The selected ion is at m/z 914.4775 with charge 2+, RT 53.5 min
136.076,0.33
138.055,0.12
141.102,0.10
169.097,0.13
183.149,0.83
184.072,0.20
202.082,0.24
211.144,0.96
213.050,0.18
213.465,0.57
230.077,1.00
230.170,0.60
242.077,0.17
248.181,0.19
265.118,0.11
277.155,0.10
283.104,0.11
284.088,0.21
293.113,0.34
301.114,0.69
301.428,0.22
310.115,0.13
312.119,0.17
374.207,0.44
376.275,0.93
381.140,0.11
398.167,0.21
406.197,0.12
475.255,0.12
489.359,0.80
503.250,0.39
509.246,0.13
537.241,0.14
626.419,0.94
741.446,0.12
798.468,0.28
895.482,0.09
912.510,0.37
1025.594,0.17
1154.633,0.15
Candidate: NDAPLYEINGDHLK[TMT6plex], probability 99%
PTMs: a TMT 6/10/11-plex tag on K14; Explained intensity: 85%; Protein match: Glypican-4 (Gpc4, P51655); Protein positions: 45-58; Species: Mus musculus; Order not shown by the fragments: N1-D2, L5-Y6
Matched peaks:
| m/z | ion |
|---|---|
| 376.275 | y1 |
| 489.359 | y2 |
| 626.419 | y3 |
| 741.446 | y4 |
| 798.468 | y5 |
| 912.510 | y6 |
| 1025.594 | y7 |
| 1154.633 | y8 |
| 230.077 | b2 |
| 301.114 | b3 |
| 398.167 | b4 |
| 895.482 | y6-NH3 |
| 213.050 | b2-NH3 |
| 283.104 | b3-H2O |
| 284.088 | b3-NH3 |
| 381.140 | b4-NH3 |
| 202.082 | a2 |
| 141.102 | int. AP-CO |
| 169.097 | int. AP |
| 183.149 | int. PL-CO |
| 211.144 | int. PL |
| 265.118 | int. YE-CO |
| 277.155 | int. LY |
| 293.113 | int. YE |
| 310.115 | int. GDH |
| 374.207 | int. PLY |
| 406.197 | int. LYE |
| 503.250 | int. PLYE |
| 136.076 | immonium Y |
| 230.170 | whole tag |

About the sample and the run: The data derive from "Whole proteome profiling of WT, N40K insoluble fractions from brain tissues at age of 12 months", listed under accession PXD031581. Taxonomy: Mus musculus. Sample details: run type: fraction series; material: hippocampus; time: 12 months of age; extract: RIPA-insoluble fraction (8 M urea, 2% SDS); tmt mix: wild type and N40K transgenic; fraction: 25. Proteins were cut into peptides with trypsin. Precursors were fragmented using HCD; instrument: Q Exactive HF.